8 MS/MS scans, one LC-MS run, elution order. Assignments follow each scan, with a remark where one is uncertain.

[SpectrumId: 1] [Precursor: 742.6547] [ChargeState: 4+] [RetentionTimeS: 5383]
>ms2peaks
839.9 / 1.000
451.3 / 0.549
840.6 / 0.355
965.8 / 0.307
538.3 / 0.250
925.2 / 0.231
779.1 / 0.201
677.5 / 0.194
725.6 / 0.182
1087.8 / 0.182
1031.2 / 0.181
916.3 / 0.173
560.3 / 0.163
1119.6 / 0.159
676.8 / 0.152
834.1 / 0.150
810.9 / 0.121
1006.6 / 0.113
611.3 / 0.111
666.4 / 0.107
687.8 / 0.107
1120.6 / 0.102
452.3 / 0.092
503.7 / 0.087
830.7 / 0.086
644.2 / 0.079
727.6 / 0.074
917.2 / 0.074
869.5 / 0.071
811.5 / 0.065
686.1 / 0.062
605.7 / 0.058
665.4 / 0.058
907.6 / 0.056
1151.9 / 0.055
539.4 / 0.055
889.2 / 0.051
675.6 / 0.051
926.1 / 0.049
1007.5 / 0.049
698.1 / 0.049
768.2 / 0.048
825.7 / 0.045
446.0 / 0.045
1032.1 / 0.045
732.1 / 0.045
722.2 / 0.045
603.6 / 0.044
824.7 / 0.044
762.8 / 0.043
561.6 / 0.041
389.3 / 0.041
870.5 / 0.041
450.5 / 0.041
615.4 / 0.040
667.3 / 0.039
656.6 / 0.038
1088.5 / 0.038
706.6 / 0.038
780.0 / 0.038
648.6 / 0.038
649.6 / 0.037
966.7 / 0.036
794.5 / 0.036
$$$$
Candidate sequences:
  (tmtpro)-GVVDSEDLPLNISR(cit)EMLQQSK(tmtpro) (75%)
  (tmtpro)-GVVDSEDLPLN(deam)ISREMLQQSK(tmtpro) (10%)
  none of these (15%)
Measured neutral mass: 2966.590 Da
Peak annotations (best match): y1 451.3; b15(2+) 965.8; y2 538.3; y13(2+) 925.2; b12(2+) 779.1; b17(2+) 1087.8; b16(2+) 1031.2; b3 560.3; b8 1119.6; y11-H2O(2+) 810.9; b7 1006.6; y3 666.4; b8 iso1 1120.6; y1 iso1 452.3; b10(2+) 665.4; y5 907.6; y2 iso1 539.4; b7 iso1 1007.5; y10(2+) 762.8; y3 iso1 667.3; y4 794.5

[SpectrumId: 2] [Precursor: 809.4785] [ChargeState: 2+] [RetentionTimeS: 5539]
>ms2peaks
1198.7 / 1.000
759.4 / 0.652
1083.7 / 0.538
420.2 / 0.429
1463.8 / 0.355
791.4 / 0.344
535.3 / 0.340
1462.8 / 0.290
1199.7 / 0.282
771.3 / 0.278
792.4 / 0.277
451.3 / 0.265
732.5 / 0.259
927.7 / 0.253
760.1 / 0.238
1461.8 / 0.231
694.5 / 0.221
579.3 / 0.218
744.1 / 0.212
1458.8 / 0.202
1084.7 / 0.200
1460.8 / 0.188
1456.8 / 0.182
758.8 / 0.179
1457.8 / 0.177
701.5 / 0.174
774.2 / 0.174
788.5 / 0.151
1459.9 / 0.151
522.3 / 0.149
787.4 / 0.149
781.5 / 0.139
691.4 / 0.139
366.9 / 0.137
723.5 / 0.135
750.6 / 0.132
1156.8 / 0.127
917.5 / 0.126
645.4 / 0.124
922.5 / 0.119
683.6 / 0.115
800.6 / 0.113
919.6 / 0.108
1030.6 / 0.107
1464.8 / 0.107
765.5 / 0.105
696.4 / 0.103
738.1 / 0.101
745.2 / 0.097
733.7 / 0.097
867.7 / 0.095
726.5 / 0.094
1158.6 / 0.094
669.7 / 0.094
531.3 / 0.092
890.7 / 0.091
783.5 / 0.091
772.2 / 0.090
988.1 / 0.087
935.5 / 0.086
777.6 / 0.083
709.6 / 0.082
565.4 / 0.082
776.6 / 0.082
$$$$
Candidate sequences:
  (tmtpro)-N(deam)DGVLLLQALTR (99%)
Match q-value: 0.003
Measured neutral mass: 1616.942 Da
Peak annotations: y11 1198.7; y10 1083.7; b1 420.2; b2 535.3; y11 iso1 1199.7; y8 927.7; y10 iso1 1084.7; y6 701.5; b5-NH3 787.4; b4 691.4; b6 917.5; p-H2O(2+) 800.6; b7 1030.6; b8 1158.6

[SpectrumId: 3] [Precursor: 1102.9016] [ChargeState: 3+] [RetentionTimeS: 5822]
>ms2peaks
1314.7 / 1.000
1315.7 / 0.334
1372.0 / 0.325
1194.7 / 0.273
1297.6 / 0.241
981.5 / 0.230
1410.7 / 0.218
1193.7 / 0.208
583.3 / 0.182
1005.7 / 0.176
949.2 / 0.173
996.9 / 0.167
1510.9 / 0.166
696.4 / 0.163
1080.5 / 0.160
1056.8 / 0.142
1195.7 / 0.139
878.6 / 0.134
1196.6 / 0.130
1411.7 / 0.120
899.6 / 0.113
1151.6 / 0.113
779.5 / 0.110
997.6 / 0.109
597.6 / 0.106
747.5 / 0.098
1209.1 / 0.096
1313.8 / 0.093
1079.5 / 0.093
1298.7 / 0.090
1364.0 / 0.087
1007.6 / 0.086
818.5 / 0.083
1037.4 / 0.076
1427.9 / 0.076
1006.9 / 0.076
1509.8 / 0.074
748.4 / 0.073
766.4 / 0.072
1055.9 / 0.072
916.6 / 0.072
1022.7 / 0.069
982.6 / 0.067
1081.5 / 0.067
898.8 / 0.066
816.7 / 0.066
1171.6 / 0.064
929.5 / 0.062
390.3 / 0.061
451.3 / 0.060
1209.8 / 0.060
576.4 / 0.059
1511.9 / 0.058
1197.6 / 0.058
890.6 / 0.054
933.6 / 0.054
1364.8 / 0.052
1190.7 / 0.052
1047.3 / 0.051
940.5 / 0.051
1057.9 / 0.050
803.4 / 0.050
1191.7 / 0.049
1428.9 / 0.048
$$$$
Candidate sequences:
  (tmtpro)-EIAEAYLGYPVTN(deam)AVITVPAYFNDSQR (90%)
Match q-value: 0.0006
Measured neutral mass: 3305.683 Da
Peak annotations: b9 1314.7; b9 iso1 1315.7; y25-H2O(2+) or y25-NH3(2+) 1372.0; y11 1297.6; b6 981.5; y12 1410.7; b16(2+) 1005.7; b15(2+) 949.2; b11 1510.9; y9-NH3 1080.5; y10 1196.6; b14(2+) 899.6; b8 1151.6; b4 747.5; y9-H2O 1079.5; y11 iso1 1298.7; b5 818.5; y13 1509.8; y6 766.4; y9-NH3 iso1 1081.5; y7 929.5; y3 390.3; b11 iso1 1511.9; y10 iso1 1197.6; b17-H2O(2+) 1047.3

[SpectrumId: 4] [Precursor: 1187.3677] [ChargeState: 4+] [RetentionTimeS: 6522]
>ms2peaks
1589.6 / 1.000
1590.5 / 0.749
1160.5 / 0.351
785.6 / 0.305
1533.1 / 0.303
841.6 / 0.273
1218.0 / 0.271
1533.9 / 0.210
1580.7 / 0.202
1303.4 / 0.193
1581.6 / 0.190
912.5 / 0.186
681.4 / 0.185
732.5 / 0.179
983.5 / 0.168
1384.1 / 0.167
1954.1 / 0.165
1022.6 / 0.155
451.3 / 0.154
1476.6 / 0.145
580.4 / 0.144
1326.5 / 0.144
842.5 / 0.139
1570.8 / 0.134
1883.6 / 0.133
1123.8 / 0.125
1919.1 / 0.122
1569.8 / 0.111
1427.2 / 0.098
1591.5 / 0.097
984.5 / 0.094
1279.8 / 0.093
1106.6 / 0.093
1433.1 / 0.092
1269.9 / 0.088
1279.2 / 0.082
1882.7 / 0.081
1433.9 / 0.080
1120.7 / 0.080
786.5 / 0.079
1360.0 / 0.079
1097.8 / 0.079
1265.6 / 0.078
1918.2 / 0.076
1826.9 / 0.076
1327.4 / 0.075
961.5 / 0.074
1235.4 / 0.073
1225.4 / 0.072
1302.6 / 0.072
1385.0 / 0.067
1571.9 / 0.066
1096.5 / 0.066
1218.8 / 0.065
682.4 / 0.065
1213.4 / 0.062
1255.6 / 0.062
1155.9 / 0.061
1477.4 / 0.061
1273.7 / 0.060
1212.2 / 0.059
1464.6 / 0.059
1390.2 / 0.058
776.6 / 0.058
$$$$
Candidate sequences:
  SYPGSQLDILIDQGK(tmtpro)DDQFLLDGQLLPDNFIAAC(cam)TEK(tmtpro) (99%)
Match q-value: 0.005
Measured neutral mass: 4745.442 Da
Peak annotations: b26(2+) 1589.6; y11(2+) 785.6; b25(2+) 1533.1; y4 841.6; y5 912.5; y3 681.4; y6 983.5; b22(2+) 1384.1; y1 451.3; b24(2+) 1476.6; y2 580.4; b21(2+) 1326.5; y4 iso1 842.5; y11 iso1 1570.8; y11 1569.8; y6 iso1 984.5; y24(3+) 1106.6; b20(2+) 1269.9; b31(2+) 1882.7; b32(2+) 1918.2; b9 961.5; y19(2+) 1235.4; b12 1302.6; y7 1096.5; y3 iso1 682.4; b19(2+) 1213.4

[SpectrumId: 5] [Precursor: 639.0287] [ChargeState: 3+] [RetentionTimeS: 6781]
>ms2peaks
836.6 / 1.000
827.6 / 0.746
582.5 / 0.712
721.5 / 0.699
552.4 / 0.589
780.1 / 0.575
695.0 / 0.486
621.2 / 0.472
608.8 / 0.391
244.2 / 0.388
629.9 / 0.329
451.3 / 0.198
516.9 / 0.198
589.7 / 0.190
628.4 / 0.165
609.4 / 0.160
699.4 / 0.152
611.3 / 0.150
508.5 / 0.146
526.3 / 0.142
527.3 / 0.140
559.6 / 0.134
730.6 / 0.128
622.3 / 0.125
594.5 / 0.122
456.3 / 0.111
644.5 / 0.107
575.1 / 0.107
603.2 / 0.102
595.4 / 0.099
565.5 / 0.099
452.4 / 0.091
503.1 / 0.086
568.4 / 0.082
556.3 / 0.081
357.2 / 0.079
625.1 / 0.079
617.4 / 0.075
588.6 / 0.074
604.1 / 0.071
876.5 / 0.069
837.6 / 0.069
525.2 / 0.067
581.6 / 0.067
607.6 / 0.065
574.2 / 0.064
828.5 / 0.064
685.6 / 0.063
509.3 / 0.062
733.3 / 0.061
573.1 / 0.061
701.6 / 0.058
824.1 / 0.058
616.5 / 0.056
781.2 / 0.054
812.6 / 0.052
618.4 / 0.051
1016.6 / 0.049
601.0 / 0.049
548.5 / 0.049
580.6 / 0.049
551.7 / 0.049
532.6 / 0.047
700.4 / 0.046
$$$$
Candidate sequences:
  (tmtpro)-EIADLGEALATAVIPQ (90%)
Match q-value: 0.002
Measured neutral mass: 1914.064 Da
Peak annotations: b14(2+) 836.6; b14-H2O(2+) 827.6; b12-H2O(2+) 721.5; b8(2+) 552.4; b13(2+) 780.1; b11(2+) 695.0; b9(2+) 608.8; y2 244.2; b7(2+) 516.9; y6 628.4; y7 699.4; y6-NH3 611.3; b12(2+) 730.6; y4 456.3; b10(2+) 644.5; y3 357.2; y8 812.6; y7 iso1 700.4

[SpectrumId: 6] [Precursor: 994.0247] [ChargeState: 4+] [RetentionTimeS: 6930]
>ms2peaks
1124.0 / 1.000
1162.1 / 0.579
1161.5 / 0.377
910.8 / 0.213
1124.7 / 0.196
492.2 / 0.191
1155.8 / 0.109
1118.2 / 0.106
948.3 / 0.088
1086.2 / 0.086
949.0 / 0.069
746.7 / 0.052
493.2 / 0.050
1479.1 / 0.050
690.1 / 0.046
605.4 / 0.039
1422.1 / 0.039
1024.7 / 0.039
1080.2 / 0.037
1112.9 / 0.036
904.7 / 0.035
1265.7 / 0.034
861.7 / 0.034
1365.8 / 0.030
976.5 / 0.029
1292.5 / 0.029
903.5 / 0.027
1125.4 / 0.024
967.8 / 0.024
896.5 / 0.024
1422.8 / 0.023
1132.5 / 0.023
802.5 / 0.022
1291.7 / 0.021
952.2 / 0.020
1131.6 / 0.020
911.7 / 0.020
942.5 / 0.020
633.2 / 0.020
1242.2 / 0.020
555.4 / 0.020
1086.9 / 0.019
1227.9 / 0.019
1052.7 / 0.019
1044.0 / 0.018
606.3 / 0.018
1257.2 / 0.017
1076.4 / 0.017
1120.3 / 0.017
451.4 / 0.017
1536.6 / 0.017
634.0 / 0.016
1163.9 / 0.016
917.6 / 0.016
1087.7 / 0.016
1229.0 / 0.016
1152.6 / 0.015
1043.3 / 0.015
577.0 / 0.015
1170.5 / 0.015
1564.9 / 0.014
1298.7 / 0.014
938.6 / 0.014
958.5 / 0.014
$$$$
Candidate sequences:
  (tmtpro)-SYPGSQLDILIDQGK(tmtpro)DDQFLLDGQLLPDNF (90%)
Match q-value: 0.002
Measured neutral mass: 3972.070 Da
Peak annotations: a8 1124.7; y4 492.2; y4 iso1 493.2; y5 605.4; b20(2+) 1422.1; b15(2+) 1112.9; b9 1265.7; y8 903.5; b18(2+) 1291.7; y10 1131.6; y5 iso1 606.3

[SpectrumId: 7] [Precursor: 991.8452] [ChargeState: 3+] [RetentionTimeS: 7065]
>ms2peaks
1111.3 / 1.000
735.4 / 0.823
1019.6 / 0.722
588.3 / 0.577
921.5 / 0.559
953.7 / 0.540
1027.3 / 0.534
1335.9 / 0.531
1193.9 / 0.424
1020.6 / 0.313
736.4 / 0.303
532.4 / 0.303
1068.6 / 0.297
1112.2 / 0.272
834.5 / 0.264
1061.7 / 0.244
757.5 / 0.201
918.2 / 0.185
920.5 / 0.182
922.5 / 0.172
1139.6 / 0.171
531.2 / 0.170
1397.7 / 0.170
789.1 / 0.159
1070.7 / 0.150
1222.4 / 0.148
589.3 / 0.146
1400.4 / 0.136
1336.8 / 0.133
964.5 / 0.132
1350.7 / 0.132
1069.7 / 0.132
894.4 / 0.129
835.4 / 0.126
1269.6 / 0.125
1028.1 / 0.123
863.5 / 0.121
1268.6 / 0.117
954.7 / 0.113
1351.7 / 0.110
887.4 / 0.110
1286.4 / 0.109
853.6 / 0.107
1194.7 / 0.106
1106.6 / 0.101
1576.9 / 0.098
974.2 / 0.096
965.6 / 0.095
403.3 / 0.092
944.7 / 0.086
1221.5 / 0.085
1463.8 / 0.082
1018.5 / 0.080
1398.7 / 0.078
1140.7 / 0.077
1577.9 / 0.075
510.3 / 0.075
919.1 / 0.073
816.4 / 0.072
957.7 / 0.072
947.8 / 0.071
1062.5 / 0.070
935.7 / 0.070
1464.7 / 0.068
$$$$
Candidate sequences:
  (tmtpro)-NLPQYVSN(deam)ELLEEAFSVFGQVER (98%)
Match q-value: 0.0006
Measured neutral mass: 2972.514 Da
Peak annotations: b17-H2O(2+) 1111.3; y6 735.4; b6 1019.6; y5 588.3; y8 921.5; b14(2+) 953.7; b15(2+) or y18(2+) 1027.3; b21(2+) 1335.9; b18(2+) 1193.9; b6 iso1 1020.6; y6 iso1 736.4; b2 532.4; y9 1068.6; y7 834.5; b16-H2O(2+) 1061.7; b4 757.5; b13(2+) 918.2; b5 920.5; y8 iso1 922.5; y10 1139.6; y4 531.2; y12 1397.7; b11(2+) 789.1; b16(2+) 1070.7; b19(2+) 1222.4; y5 iso1 589.3; b22(2+) 1400.4; b9 1350.7; y9 iso1 1069.7; y7 iso1 835.4; y11 1268.6; b9 iso1 1351.7; b20(2+) 1286.4; b12(2+) 853.6; b7 1106.6; b11 1576.9; y3 403.3; b14-H2O(2+) 944.7; b10 1463.8; y12 iso1 1398.7; y10 iso1 1140.7; b11 iso1 1577.9; b6(2+) 510.3; y7-H2O 816.4; b10 iso1 1464.7

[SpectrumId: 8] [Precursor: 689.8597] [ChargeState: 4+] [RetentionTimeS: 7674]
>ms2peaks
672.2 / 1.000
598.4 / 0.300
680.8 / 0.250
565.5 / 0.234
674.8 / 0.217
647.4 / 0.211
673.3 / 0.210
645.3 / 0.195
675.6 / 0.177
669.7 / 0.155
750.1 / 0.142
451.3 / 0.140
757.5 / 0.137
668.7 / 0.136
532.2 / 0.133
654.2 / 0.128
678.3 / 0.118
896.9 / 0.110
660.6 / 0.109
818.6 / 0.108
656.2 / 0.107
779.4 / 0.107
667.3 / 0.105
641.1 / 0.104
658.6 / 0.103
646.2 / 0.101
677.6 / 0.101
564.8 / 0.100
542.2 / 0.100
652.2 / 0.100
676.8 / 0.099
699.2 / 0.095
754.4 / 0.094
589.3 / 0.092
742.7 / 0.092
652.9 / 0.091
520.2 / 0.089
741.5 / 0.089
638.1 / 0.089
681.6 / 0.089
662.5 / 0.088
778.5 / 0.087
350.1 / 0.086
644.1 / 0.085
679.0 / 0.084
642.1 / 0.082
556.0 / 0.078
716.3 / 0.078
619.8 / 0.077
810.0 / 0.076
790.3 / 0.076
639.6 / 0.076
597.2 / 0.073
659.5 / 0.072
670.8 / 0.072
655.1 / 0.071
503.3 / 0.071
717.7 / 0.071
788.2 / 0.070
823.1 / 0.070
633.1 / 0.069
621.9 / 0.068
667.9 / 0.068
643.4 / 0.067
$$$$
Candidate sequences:
  (tmtpro)-ALGISPFHEHAEVVFTANDSGPR isolated at M+1 (99%)
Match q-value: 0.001
Measured neutral mass: 2755.410 Da (M+1 peak)
Peak annotations: y6 645.3; y7 716.3

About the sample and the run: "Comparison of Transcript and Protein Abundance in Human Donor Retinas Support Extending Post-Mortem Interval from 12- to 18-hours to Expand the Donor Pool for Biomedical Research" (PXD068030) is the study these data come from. Species sampled: Homo sapiens. Protein cleavage by trypsin. Precursors were fragmented using CID; instrument: Orbitrap Eclipse. Fragment tolerance: 0.5 m/z.